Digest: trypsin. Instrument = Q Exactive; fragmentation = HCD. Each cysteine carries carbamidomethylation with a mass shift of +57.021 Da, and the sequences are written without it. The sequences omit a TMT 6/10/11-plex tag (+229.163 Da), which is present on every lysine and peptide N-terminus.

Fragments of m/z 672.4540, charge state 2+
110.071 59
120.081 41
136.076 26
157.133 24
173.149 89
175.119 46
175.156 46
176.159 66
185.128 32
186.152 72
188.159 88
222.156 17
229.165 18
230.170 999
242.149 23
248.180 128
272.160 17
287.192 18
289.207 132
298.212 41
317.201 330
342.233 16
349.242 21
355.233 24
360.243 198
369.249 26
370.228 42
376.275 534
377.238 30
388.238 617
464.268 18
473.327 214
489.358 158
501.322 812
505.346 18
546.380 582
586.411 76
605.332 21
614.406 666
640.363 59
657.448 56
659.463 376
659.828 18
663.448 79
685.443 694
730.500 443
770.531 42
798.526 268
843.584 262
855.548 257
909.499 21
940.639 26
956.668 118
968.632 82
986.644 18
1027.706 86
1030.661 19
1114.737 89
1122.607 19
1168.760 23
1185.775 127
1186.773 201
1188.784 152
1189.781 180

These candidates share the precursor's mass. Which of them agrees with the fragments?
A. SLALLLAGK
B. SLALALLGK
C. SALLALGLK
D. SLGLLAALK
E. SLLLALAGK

C
How many b and y ions match? 8 for A, 12 for B, 16 for C, 6 for D and 4 for E.

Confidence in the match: near certain
Labelled peaks:
157.133	int(AL-CO)
185.128	int(AL)
230.170	whole tag
242.149	int(ALG)
289.207	a1
298.212	int(ALL)
317.201	b1
355.233	int(LALG)
360.243	a2
369.249	int(ALLA)
370.228	b2-H2O
376.275	y1
388.238	b2
473.327	a3
489.358	y2
501.322	b3
546.380	y3
586.411	a4
614.406	b4
657.448	a5
659.463	y4
663.448	precursor-H2O²⁺
685.443	b5
730.500	y5
770.531	a6
798.526	b6
843.584	y6
855.548	b7
940.639	a8
956.668	y7
968.632	b8
1027.706	y8